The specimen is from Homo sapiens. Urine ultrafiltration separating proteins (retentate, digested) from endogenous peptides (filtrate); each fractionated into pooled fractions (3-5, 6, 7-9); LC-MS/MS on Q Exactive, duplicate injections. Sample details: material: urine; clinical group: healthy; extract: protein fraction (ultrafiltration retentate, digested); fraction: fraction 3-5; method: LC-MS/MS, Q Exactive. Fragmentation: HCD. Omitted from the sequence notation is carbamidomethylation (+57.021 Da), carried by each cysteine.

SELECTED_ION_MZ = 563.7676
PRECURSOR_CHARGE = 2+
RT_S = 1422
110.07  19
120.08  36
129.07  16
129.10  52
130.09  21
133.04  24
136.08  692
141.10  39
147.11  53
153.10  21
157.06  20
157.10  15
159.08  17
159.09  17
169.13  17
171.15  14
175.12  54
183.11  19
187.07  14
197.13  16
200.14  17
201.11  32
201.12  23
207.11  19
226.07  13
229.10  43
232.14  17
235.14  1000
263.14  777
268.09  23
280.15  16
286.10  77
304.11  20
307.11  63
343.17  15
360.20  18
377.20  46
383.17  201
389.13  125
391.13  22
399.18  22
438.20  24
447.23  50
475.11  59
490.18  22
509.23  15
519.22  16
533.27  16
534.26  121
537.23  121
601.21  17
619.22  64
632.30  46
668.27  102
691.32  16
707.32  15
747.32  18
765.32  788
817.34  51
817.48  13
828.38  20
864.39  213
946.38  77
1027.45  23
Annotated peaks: 147.11 [y1]; 377.20 [y3]; 537.23 [y4]; 668.27 [y5]; 765.32 [y6]; 383.17 [y6^2]; 864.39 [y7]; 1027.45 [y8]; 263.14 [b2]; 129.10 [y1-H2O]; 130.09 [y1-NH3]; 519.22 [y4-H2O]; 747.32 [y6-H2O]; 235.14 [a2]; 169.13 [VP-CO internal]; 197.13 [VP internal]; 201.11 [PM-CO internal]; 229.10 [PM internal]; 389.13 [PMC internal]; 391.13 [CTE internal]; 490.18 [PMCT internal]; 619.22 [PMCTE internal]; 133.04 [C(cam) immonium]; 136.08 [Y immonium]
Shortlist:
  VYVPMCTEK, 0.99
Modifications: only the fixed ones | Molecular formula: C49H79N11O15S2 | Calculated mass: 1125.5199 Da | Mass error: +0.7 ppm | Intensity explained: 79% | Bonds covered: 7 of 8 | Protein's organism: Homo sapiens | Precursor neutral mass: 1125.521 Da